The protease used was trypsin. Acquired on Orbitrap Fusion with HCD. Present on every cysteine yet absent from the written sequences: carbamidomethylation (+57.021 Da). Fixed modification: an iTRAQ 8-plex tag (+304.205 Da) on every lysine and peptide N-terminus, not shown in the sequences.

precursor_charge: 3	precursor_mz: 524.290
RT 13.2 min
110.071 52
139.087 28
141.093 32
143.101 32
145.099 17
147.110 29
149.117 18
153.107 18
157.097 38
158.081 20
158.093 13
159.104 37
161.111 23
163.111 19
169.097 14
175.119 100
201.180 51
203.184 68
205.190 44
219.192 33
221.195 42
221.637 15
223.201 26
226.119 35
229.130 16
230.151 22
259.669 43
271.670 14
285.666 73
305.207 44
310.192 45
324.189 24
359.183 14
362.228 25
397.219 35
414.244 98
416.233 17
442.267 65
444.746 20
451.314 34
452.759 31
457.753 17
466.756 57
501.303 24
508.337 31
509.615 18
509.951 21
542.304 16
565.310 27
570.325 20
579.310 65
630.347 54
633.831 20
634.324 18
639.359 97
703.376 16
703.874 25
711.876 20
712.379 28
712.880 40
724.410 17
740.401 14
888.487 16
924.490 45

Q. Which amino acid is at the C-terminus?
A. Arginine (R)

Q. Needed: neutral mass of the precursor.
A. 1569.848 Da, i.e. (m/z − 1.00728) × 3.

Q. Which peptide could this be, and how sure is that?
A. GREPSTPQPAAR (prob. 0.99)

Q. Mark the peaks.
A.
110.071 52 [?]
139.087 28 [?]
141.093 32 [?]
143.101 32 [?]
145.099 17 [?]
147.110 29 [?]
149.117 18 [?]
153.107 18 [?]
157.097 38 [?]
158.081 20 [?]
158.093 13 [y1-17]
159.104 37 [?]
161.111 23 [?]
163.111 19 [?]
169.097 14 [?]
175.119 100 [y1]
201.180 51 [?]
203.184 68 [?]
205.190 44 [?]
219.192 33 [?]
221.195 42 [?]
221.637 15 [?]
223.201 26 [?]
226.119 35 [?]
229.130 16 [y2-17]
230.151 22 [?]
259.669 43 [b2(2+)]
271.670 14 [?]
285.666 73 [?]
305.207 44 [?]
310.192 45 [?]
324.189 24 [b3(2+)]
359.183 14 [?]
362.228 25 [b1]
397.219 35 [y4-17]
414.244 98 [y4]
416.233 17 [b5(2+)]
442.267 65 [?]
444.746 20 [?]
451.314 34 [?]
452.759 31 [?]
457.753 17 [b6-18(2+)]
466.756 57 [b6(2+)]
501.303 24 [b2-17]
508.337 31 [?]
509.615 18 [?]
509.951 21 [?]
542.304 16 [y5]
565.310 27 [?]
570.325 20 [?]
579.310 65 [b8(2+)]
630.347 54 [b3-17]
633.831 20 [?]
634.324 18 [?]
639.359 97 [y6]
703.376 16 [?]
703.874 25 [?]
711.876 20 [?]
712.379 28 [?]
712.880 40 [?]
724.410 17 [?]
740.401 14 [y7]
888.487 16 [?]
924.490 45 [y9]

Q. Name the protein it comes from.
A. Pre-B-cell leukemia homeobox interacting protein 1 (PBXIP1, A0A0B8RTE0), residues 164 to 175.

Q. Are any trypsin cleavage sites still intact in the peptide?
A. Number missed: 1, directly after R2.

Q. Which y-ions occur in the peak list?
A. y1, y4, y5, y6, y7 and y9.

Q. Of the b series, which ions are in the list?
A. b1, b2, b3, b5, b6 and b8.